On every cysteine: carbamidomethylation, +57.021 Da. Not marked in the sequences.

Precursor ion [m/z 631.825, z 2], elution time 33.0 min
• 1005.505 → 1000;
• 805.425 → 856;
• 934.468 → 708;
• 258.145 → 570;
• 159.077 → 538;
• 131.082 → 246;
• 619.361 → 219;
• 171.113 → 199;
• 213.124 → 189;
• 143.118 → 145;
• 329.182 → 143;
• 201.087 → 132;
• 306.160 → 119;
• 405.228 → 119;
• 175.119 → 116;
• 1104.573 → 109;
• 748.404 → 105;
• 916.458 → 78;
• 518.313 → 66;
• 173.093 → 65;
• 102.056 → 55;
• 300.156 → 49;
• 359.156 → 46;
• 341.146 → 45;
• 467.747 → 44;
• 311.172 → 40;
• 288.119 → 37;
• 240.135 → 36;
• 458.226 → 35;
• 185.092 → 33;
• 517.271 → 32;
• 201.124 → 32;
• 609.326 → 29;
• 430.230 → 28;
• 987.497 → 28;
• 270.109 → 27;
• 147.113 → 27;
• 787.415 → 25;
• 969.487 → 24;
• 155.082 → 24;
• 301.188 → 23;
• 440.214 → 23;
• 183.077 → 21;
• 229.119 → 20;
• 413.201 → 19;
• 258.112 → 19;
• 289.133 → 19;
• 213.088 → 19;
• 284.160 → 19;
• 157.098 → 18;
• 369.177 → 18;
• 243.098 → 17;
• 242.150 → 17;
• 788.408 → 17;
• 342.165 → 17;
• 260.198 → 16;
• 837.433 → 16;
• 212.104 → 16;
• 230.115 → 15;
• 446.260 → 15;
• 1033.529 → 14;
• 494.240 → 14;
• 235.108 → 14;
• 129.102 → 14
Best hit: SAVAEGETLVMR
Confidence: very high, 99%
Mods: none
Calculated mass: 1261.6336 Da
Matched intensity: 88%
Backbone bonds with an ion: 10 of 11
Neutral mass: 1261.635 Da
Order taken from the database: S1-A2
Assigned peaks:
m/z 175.119: y1
m/z 306.160: y2
m/z 405.228: y3
m/z 518.313: y4
m/z 619.361: y5
m/z 748.404: y6
m/z 805.425: y7
m/z 934.468: y8
m/z 1005.505: y9
m/z 1104.573: y10
m/z 159.077: b2
m/z 258.145: b3
m/z 329.182: b4
m/z 458.226: b5
m/z 289.133: y2-NH3
m/z 787.415: y7-H2O
m/z 916.458: y8-H2O
m/z 987.497: y9-H2O
m/z 240.135: b3-H2O
m/z 311.172: b4-H2O
m/z 440.214: b5-H2O
m/z 131.082: a2
m/z 301.188: a4
m/z 430.230: a5
m/z 143.118: int. AV-CO
m/z 171.113: int. AV
m/z 173.093: int. AE-CO
m/z 183.077: int. AE-H2O
m/z 201.087: int. AE
m/z 242.150: int. AVA
m/z 258.112: int. AEG
m/z 270.109: int. GET-H2O
m/z 288.119: int. GET
m/z 300.156: int. VAE
m/z 102.056: imm E
m/z 788.408: y7-H2O isotope

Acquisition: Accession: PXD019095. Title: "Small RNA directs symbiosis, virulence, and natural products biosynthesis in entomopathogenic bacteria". The specimen is from Photorhabdus laumondii. The protease here was trypsin. Instrument used: Q Exactive.